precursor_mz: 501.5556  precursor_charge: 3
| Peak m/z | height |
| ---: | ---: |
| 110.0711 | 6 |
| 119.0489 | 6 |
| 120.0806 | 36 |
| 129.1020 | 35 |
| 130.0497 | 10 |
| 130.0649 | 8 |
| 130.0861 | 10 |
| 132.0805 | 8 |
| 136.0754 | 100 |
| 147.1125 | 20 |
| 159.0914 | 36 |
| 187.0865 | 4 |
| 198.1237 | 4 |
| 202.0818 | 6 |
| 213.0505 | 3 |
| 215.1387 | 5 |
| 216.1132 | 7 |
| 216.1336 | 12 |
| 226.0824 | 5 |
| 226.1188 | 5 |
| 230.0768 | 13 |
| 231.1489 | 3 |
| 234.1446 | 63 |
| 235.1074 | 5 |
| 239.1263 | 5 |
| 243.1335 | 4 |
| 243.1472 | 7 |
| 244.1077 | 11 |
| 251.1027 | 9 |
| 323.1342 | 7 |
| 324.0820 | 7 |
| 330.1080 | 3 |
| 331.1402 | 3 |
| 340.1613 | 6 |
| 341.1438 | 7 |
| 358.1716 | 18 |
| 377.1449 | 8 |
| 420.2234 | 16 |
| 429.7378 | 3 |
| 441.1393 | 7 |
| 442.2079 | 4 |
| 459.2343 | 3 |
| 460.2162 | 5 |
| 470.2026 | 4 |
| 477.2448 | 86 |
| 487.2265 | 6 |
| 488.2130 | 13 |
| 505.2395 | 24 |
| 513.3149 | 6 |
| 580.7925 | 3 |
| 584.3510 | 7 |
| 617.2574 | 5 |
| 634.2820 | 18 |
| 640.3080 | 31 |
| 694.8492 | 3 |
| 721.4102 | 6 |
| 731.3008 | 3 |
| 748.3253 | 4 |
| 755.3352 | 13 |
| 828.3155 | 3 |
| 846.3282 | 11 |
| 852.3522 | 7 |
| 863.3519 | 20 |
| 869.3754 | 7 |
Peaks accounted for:
147.1125,y1
234.1446,y2
420.2234,y3
477.2448,y4
239.1263,y4^2+
640.3080,y5
755.3352,y6
869.3754,y7
243.1472,b2
358.1716,b3
505.2395,b4
634.2820,b5
748.3253,b6
863.3519,b7
129.1020,y1-H2O
130.0861,y1-NH3
216.1336,y2-H2O
459.2343,y4-H2O
460.2162,y4-NH3
852.3522,y7-NH3
226.1188,b2-NH3
340.1613,b3-H2O
341.1438,b3-NH3
487.2265,b4-H2O
488.2130,b4-NH3
617.2574,b5-NH3
731.3008,b6-NH3
846.3282,b7-NH3
202.0818,internal-ND-CO
216.1132,internal-GW-CO
230.0768,internal-ND
244.1077,internal-GW
331.1402,internal-GWS
377.1449,internal-NDF
120.0806,immonium F
136.0754,immonium Y
159.0914,immonium W
Plausible peptides: {"KNDFENDYGWSK": "high"}
Mods: none; Formula: C67H91N17O23; Calculated mass: 1501.6474 Da; Share of listed intensity explained: 83%; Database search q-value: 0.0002; Neutral mass: 1501.645 Da; Order not shown by the fragments: K1-N2

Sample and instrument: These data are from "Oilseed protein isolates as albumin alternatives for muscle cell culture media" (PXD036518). Conditions of this sample: organism: Brassica napus; material: rapeseed protein isolate; extract: alkaline extraction, acid precipitation, soluble at pH 7.2, ultrafiltration 3 kDa. The proteins had been digested by trypsin. Fragmentation: HCD; instrument: Orbitrap Exploris 480.